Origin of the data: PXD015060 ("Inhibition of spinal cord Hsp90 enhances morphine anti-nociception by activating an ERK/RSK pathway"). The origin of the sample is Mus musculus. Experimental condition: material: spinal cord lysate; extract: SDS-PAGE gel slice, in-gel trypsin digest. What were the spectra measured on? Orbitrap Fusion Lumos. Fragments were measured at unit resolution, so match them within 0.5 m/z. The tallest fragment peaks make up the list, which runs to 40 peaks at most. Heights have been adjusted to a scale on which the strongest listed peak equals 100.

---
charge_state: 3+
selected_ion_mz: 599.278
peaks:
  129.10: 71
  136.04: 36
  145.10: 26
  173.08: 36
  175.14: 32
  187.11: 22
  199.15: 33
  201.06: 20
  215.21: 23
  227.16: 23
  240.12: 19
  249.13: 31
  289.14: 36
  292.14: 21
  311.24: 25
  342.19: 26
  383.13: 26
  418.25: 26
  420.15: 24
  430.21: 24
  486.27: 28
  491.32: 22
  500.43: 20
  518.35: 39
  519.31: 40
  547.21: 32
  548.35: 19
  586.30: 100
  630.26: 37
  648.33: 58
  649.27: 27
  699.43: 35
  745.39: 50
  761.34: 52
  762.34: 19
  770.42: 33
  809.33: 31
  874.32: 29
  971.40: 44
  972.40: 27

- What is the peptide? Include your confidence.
  KGYAVELPEDM(+15.99)EENR
ID confidence: very strong, 99%

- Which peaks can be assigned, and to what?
  175.14 is y1, 289.14 is y2, 145.10 is y2++, 418.25 is y3, 547.21 is y4, 809.33 is y6, 518.35 is y8++, 420.15 is b4, 519.31 is b5, 648.33 is b6, 761.34 is b7, 430.21 is b8++, 745.39 is b13-H2O++, 491.32 is a5, 136.04 is immonium Y, 649.27 is b6 isotope, 762.34 is b7 isotope

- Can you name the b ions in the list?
  b4, b5, b6, b7 and b8.